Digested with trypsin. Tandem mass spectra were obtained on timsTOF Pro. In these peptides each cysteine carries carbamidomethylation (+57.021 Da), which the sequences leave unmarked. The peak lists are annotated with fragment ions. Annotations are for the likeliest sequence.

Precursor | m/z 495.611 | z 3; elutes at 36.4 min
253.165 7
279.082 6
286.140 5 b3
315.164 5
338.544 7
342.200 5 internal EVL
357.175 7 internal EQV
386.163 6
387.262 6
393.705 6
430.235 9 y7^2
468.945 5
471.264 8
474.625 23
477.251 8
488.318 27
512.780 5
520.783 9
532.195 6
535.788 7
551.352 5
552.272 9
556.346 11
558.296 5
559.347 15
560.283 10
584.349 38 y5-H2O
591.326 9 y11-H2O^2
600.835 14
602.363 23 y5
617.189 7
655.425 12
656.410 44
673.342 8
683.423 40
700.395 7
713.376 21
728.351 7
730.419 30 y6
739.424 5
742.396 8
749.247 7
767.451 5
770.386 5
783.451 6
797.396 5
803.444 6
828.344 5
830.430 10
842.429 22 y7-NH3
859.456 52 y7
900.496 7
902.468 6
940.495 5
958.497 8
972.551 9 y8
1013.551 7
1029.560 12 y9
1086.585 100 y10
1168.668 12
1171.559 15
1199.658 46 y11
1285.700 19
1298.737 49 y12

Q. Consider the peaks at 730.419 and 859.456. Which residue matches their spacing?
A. With a residue mass of 129.043, glutamate (E) matches the gap of 129.037.

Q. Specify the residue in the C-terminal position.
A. Lysine (K).

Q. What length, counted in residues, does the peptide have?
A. Peptide length = 14 residues.

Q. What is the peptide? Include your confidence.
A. {"GEVLGGIEQVRAEK": "very strong, 99%"}

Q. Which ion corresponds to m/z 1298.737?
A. The peak at m/z 1298.737 is assigned to y12, which represents the last 12 residues (VLGGIEQVRAEK), charge 1+.

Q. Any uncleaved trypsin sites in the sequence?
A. The enzyme failed to cut after R11, giving a count of 1.

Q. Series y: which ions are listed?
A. y5, y6, y7, y8, y9, y10, y11 and y12.